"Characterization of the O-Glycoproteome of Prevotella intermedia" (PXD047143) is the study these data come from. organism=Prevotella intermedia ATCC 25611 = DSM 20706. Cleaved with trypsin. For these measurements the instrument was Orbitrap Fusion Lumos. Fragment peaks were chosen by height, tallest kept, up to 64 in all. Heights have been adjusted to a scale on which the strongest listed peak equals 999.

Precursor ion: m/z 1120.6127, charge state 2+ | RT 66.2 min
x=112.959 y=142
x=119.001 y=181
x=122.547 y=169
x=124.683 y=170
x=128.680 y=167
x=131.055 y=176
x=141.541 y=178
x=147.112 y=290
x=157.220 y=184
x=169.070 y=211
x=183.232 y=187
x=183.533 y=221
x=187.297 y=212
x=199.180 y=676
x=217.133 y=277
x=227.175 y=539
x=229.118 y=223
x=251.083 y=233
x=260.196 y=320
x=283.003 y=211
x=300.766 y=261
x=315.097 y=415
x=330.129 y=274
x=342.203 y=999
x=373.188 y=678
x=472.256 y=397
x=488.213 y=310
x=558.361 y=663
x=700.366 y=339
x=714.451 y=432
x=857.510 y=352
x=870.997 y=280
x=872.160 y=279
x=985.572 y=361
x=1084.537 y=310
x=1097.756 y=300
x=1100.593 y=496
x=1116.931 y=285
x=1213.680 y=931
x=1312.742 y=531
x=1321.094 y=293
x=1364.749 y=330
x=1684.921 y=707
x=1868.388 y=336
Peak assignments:
147.112	y1
260.196	y2
558.361	y5
714.451	y7
857.510	y8
985.572	y9
1100.593	y10
1213.680	y11
1312.742	y12
1684.921	y15
227.175	b2
342.203	b3
199.180	a2
229.118	int. LD
330.129	int. DVD
373.188	int. PFQ
472.256	int. PFQV
488.213	int. DPFQ
700.366	int. PFQVLD
Call: ILDVDPFQVLDQE(+14.02)GVGQLIK - fairly confident, 90%
Precursor error: +0.4 ppm
Bonds covered: 12 of 19
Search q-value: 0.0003
Order taken from the database: V4-D5, P6-Q8, G14-V15, G16-L18